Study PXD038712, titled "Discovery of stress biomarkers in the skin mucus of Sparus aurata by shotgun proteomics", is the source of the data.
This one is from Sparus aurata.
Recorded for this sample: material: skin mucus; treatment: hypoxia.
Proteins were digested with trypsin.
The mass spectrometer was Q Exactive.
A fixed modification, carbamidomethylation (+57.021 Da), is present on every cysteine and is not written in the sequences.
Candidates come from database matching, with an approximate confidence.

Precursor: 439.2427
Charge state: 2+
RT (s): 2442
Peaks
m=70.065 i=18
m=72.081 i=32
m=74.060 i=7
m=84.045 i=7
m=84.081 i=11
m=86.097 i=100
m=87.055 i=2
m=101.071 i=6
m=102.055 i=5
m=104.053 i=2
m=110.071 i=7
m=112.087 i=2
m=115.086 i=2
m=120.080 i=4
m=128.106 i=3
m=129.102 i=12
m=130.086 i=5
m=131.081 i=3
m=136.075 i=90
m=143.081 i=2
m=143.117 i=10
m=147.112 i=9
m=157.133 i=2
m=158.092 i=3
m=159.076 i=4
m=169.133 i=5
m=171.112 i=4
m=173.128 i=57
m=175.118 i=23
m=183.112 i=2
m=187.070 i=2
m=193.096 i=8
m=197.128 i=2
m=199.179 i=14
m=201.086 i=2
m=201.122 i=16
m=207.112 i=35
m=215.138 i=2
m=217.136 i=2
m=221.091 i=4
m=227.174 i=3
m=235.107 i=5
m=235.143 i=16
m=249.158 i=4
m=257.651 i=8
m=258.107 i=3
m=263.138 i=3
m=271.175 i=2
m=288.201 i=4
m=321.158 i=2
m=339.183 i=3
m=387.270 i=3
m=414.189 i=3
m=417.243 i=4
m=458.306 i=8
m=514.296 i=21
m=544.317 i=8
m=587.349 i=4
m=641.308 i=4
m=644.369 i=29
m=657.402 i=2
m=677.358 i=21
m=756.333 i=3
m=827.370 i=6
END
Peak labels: {"70.065": "Imm-P", "72.081": "Imm-V", "74.060": "a1", "84.045": "Imm-E-H2O", "86.097": "Imm-L/I", "102.055": "Imm-E", "112.087": "Imm-R-NH3", "136.075": "Imm-Y", "158.092": "y1-NH3", "173.128": "a2", "175.118": "y1", "183.112": "b2-H2O", "201.122": "b2", "235.143": "int(VY-CO)", "257.651": "y4++", "263.138": "int(VY)", "339.183": "y5++", "417.243": "y3", "514.296": "y4", "677.358": "y5"}
Peptide candidates:
1. TVYPLER	80%
Neutral mass: 876.471 Da